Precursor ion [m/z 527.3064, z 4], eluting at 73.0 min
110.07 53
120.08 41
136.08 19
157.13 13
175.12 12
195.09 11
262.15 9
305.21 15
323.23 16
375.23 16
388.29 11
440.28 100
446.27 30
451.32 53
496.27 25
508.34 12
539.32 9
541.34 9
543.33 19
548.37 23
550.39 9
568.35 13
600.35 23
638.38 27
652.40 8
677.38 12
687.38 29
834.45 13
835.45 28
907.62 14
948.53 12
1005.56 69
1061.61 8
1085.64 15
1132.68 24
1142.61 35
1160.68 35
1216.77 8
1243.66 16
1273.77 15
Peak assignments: 175.12: y1+ | 262.15: y2+ | 375.23: y3+ | 446.27: y4+ | 543.33: y5+ | 600.35: y6+ | 687.38: y7+ | 834.45: y8+ | 638.38: b3+ | 110.07: Imm-H | 120.08: Imm-F | 136.08: Imm-Y | 305.21: whole tag
Top candidate: (tmtpro)-VYAILTHGIFSGPAISR - 0.99
Modified residues: a TMTpro tag on the N-terminus
Calculated mass: 2105.1958 Da
Mass error: +0.3 ppm
Share of listed intensity explained: 34%
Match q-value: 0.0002
Precursor neutral mass: 2105.196 Da
Stretches of unproven order: V1-A3, I4-I9

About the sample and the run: Taxonomy: Rattus norvegicus. Experimental condition: material: hippocampus; time: young adult (8 weeks old at start); tmt mix: ethanol gavage and water gavage rats; fraction: 6. Enzyme: trypsin. Instrument: Q Exactive HF.